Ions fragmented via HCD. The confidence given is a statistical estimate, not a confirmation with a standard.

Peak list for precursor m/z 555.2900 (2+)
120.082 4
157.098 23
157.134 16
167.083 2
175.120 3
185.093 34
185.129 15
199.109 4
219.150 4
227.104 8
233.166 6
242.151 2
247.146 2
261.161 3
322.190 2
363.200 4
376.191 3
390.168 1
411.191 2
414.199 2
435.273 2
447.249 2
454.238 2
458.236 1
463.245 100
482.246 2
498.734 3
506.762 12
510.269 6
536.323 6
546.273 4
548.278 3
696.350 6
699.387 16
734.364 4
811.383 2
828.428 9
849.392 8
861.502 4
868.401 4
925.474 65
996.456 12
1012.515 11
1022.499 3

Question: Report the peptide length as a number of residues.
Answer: Number of residues: 9.

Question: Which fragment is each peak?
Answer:
175.120: y1
322.190: y2
435.273: y3
536.323: y4
699.387: y5
828.428: y6
925.474: y7
463.245: y7^2
1012.515: y8
506.762: y8^2
185.093: b2
411.191: b4
454.238: y7-H2O^2
167.083: b2-H2O
157.098: a2
199.109: internal PE-CO
227.104: internal PE
233.166: internal LF-CO
261.161: internal LF
390.168: internal PEY
120.082: F immonium

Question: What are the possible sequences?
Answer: PSPEYTLFR [almost certain]

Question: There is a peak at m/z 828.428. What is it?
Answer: m/z 828.428 is y6: the last 6 residues (EYTLFR), charge 1+.

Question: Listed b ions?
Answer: b2 and b4.

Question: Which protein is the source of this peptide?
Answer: Basal cell adhesion molecule (BCAM, P50895), residues 297 to 305.

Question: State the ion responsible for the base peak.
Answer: It is y7^2 at m/z 463.245: the last 7 residues (PEYTLFR), charge 2+.